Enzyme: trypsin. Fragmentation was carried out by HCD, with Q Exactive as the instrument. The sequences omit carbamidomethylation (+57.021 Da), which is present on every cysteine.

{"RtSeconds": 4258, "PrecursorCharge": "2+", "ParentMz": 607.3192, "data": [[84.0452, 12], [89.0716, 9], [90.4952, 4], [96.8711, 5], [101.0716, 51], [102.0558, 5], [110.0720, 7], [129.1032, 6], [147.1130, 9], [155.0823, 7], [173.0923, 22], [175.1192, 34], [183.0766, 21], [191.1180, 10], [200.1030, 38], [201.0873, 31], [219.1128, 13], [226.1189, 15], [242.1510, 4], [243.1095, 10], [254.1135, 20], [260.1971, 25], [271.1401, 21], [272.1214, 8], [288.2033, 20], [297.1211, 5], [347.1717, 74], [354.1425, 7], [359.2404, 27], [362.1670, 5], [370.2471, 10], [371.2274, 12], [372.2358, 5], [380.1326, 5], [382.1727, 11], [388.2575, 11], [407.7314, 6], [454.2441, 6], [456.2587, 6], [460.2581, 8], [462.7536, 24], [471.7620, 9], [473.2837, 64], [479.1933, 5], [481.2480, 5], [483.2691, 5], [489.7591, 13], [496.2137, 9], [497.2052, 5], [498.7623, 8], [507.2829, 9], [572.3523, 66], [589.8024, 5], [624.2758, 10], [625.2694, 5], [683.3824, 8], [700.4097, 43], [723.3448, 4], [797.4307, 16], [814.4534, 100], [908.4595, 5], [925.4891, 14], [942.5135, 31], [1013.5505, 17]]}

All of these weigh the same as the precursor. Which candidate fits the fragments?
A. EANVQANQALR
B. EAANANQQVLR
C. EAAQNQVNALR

C, sequence EAAQNQVNALR.

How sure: 0.99
Annotation:
* 84.0452 = E-H2O immonium
* 101.0716 = Q immonium
* 102.0558 = a1
* 173.0923 = a2
* 175.1192 = y1
* 183.0766 = b2-H2O
* 200.1030 = AQ internal
* 201.0873 = b2
* 243.1095 = QN internal
* 254.1135 = b3-H2O
* 271.1401 = AAQ internal
* 272.1214 = b3
* 288.2033 = y2
* 359.2404 = y3
* 382.1727 = b4-H2O
* 407.7314 = y7++
* 456.2587 = y4-NH3
* 471.7620 = y8++
* 473.2837 = y4
* 496.2137 = b5-H2O
* 497.2052 = b5-NH3
* 498.7623 = y9-NH3++
* 507.2829 = y9++
* 572.3523 = y5
* 624.2758 = b6-H2O
* 683.3824 = y6-NH3
* 700.4097 = y6
* 723.3448 = b7-H2O
* 797.4307 = y7-NH3
* 814.4534 = y7
* 925.4891 = y8-NH3
* 942.5135 = y8
* 1013.5505 = y9